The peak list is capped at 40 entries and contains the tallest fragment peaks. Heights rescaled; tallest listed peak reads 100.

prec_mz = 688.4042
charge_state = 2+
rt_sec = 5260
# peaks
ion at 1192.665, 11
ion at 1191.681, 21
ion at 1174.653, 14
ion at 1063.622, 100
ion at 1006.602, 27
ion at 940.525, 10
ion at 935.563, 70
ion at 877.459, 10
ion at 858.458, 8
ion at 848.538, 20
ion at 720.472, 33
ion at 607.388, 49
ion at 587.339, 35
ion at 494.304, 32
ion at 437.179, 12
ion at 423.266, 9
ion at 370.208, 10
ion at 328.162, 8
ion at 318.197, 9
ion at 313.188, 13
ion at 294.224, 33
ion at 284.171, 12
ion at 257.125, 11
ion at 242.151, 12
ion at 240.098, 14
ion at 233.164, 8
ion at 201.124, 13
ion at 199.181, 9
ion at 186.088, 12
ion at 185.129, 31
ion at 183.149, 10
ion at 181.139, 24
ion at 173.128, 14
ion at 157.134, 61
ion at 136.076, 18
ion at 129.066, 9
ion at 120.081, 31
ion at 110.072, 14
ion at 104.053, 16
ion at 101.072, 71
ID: ALQGASQIIAEIR[+6.0201]
Conf.: firm
Elemental formula: C53[13C]6H104N18O19; Calculated mass: 1374.7926 Da; Explained intensity: 76%; Bonds covered: 11 of 12; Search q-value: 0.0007; Protein: Dynamin-1-like protein (DNM1L, O00429); Taxon: Homo sapiens; Stretches of unproven order: A1-L2
Ions assigned: 101.07 -> imm. Q; 129.07 -> int GA; 157.13 -> a2+; 181.14 -> y1+; 185.13 -> b2+; 186.09 -> int QG; 242.15 -> int LQ; 257.13 -> int QGA; 294.22 -> y2+; 313.19 -> b3+; 370.21 -> b4+; 423.27 -> y3+; 494.30 -> y4+; 587.34 -> y11-H2O++; 607.39 -> y5+; 720.47 -> y6+; 848.54 -> y7+; 935.56 -> y8+; 1006.60 -> y9+; 1063.62 -> y10+; 1174.65 -> y11-NH3+; 1191.68 -> y11+

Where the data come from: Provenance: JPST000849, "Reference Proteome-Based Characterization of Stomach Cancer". The material is from Homo sapiens. Gastric cancer cell lysates mixed with a heavy SILAC-labelled reference proteome, digested, peptides fractionated, and fractions analysed by LC-MS/MS on a Q Exactive. Conditions of this sample: strain: SNU-1; material: cells; health: stomach cancer; fraction: fraction 7. Cleavage enzyme: trypsin. Mass spectrometer: Q Exactive. Fragmentation method: HCD.